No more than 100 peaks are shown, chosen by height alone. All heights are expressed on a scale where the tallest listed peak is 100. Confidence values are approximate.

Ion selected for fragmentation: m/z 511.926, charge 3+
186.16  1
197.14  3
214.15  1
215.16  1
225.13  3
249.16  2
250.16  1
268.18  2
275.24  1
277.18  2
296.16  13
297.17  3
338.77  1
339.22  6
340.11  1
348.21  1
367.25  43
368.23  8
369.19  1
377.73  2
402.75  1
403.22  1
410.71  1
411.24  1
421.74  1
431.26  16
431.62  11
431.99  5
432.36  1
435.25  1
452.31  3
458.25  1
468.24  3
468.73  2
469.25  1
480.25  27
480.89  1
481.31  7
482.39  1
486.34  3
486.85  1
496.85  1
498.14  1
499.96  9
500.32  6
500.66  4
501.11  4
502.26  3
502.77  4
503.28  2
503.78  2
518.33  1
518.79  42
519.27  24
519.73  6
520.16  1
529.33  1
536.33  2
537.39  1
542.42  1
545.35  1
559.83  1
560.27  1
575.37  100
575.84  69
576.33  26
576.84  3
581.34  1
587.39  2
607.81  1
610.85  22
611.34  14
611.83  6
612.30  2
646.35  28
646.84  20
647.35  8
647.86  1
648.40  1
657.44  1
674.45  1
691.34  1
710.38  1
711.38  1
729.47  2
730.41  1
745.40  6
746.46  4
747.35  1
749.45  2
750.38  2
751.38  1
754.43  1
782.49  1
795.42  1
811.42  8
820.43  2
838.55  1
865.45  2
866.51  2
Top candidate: EIAALTDATEDEKK
Probability correct: 0.99
Close rivals: none found
Modified residues: none
Chemical formula: C64H108N16O27
Monoisotopic mass: 1532.7570 Da
Bonds covered: 6 of 13
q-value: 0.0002
Protein: 5-methyltetrahydropteroyltriglutamate--homocysteine methyltransferase (metE, B7GRV8)
Species: Bifidobacterium longum
Stretches of unproven order: E1-I2, D7-E10, D11-K14
Assignments: 225.13 -> b2-H2O+, 296.16 -> b3-H2O+, 367.25 -> b4-H2O+, 368.23 -> b4-H2O+ isotope, 431.26 -> y12+++, 468.24 -> y8++, 480.25 -> b5-H2O+, 518.79 -> y9++, 519.27 -> y4+, 575.37 -> y10++, 610.85 -> y11++, 646.35 -> y12++

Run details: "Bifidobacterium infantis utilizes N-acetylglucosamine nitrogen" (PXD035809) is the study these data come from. The study's record names Bifidobacterium longum subsp. infantis and Bifidobacterium longum subsp. infantis ATCC 15697 = JCM 1222 = DSM 20088. Sample conditions: strain: ATCC 15697 (UMA 272); material: cells; medium: modified MRS with L-cysteine 0.03% only; time: mid-exponential phase. The protease here was trypsin. Spectra from Orbitrap Fusion. Fragment m/z values are accurate only to about 0.5.